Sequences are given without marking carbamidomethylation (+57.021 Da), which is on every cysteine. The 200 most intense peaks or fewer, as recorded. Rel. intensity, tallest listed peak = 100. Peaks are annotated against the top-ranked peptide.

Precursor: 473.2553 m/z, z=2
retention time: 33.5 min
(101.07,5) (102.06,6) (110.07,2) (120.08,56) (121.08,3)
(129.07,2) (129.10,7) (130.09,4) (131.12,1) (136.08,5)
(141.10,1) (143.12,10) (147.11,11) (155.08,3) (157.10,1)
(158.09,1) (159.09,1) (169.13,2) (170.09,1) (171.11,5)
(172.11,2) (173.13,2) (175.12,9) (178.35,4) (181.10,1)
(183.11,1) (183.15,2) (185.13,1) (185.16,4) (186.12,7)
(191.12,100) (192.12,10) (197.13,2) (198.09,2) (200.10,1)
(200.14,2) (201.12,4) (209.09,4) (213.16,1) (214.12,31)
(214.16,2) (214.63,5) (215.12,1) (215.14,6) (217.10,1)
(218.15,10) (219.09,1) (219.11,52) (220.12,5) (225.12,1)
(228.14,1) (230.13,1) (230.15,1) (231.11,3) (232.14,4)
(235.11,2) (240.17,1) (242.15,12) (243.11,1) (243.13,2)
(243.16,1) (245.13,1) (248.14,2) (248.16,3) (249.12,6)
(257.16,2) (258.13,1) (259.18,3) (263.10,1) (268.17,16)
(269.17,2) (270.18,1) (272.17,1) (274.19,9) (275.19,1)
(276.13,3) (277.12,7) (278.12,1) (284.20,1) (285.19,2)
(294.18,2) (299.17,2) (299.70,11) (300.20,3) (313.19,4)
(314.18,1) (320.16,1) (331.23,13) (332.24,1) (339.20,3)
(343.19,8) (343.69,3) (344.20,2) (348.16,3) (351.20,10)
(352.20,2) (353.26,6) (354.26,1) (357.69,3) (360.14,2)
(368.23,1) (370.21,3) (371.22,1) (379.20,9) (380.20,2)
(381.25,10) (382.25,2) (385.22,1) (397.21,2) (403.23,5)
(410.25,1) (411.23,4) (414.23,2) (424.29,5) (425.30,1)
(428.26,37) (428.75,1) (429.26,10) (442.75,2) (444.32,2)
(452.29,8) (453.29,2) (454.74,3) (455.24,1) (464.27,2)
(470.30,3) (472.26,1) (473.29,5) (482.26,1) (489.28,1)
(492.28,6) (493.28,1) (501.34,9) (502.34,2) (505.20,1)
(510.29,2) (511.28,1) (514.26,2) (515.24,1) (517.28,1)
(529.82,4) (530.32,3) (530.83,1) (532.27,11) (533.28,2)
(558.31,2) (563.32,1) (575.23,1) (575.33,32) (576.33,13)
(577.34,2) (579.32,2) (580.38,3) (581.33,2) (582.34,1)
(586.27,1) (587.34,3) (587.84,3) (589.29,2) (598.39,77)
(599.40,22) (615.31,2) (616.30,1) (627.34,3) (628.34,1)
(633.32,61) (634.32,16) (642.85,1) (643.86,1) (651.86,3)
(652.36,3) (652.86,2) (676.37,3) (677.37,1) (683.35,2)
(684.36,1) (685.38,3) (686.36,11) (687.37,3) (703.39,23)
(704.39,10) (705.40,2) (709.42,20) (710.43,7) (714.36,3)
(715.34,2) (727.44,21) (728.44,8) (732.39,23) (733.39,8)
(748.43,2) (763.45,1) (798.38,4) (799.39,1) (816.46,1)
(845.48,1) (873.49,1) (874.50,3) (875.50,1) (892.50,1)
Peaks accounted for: y1 = 175.12 | y2 = 274.19 | y3 = 403.23 | y4 = 532.27 | y5 = 633.32 | y6 = 732.39 | y7 = 845.48 | b2 = 214.12 | b3 = 313.19 | b4 = 414.23 | y1-NH3 = 158.09 | y2-NH3 = 257.16 | y3-H2O = 385.22 | y4-H2O = 514.26 | y4-NH3 2+ = 258.13 | y5-H2O = 615.31 | y5-NH3 = 616.30 | y6-H2O 2+ = 357.69 | a2 = 186.12 | a3 = 285.19 | E immonium = 102.06 | b2 M+1 = 215.12 | y2 M+1 = 275.19 | y4 M+1 = 533.28 | y5 M+1 = 634.32 | y6 M+1 = 733.39
Best match: [Carbamyl]-GLVTEEVR, 0.80
Measured neutral mass: 944.496 Da

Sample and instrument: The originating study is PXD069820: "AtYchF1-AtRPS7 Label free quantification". The biological source of the sample is Arabidopsis thaliana. Conditions of this sample: material: whole seedlings; time: 11 days old. The proteins had been digested by trypsin. Instrument: Orbitrap Fusion Lumos (fragmentation by HCD).